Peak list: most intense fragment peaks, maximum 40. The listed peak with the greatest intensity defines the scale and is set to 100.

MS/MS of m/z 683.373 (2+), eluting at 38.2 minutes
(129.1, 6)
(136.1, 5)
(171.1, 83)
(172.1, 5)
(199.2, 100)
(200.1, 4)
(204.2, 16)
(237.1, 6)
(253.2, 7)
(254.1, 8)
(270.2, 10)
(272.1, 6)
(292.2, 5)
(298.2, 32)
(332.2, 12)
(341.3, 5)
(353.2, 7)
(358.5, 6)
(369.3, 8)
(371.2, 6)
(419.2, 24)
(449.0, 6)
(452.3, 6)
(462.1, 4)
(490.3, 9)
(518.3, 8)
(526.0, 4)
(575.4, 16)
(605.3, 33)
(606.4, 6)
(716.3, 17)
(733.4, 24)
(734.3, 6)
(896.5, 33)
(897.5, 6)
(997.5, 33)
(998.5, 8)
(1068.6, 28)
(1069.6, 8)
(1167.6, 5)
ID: VVVATYQSVSGAGK (very high)
Modifications: none; Monoisotopic mass: 1364.7300 Da; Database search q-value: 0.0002; Neutral mass: 1364.731 Da; Stretches of unproven order: G11-A12, G13-K14
Peak assignments: 199.2 [b2] | 171.1 [a2] | 896.5 [y9] | 997.5 [y10] | 605.3 [y7] | 298.2 [b3] | 1068.6 [y11] | 733.4 [y8] | 419.2 [y5] | 716.3 [y8-NH3] | 204.2 [y2] | 575.4 [y12-H2O++] | 332.2 [y4] | 270.2 [a3] | 490.3 [y10-H2O++] | 369.3 [b4] | 1069.6 [y11 isotope] | 518.3 [y6] | 998.5 [y10 isotope] | 606.4 [y7 isotope] | 452.3 [b5-H2O] | 734.3 [y8 isotope] | 129.1 [y1-H2O] | 897.5 [y9 isotope] | 449.0 [y9++] | 1167.6 [y12] | 136.1 [imm Y] | 341.3 [a4]

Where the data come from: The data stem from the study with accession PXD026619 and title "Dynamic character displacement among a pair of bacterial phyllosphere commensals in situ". The study covers Rhizobium sp. Leaf68 and Sphingomonas sp. Leaf257. Two leaf commensal bacteria, Sphingomonas Leaf257 and Rhizobium Leaf68, were recovered from Arabidopsis phyllosphere after mono- or co-colonization and their proteomes compared. Growth on agar served as a reference to in planta conditions. The aim was to test whether co-occurrence shifts proteome allocation. Digest: trypsin. Fragmentation: HCD; instrument: Orbitrap Fusion. Fragment m/z values are accurate only to about 0.5.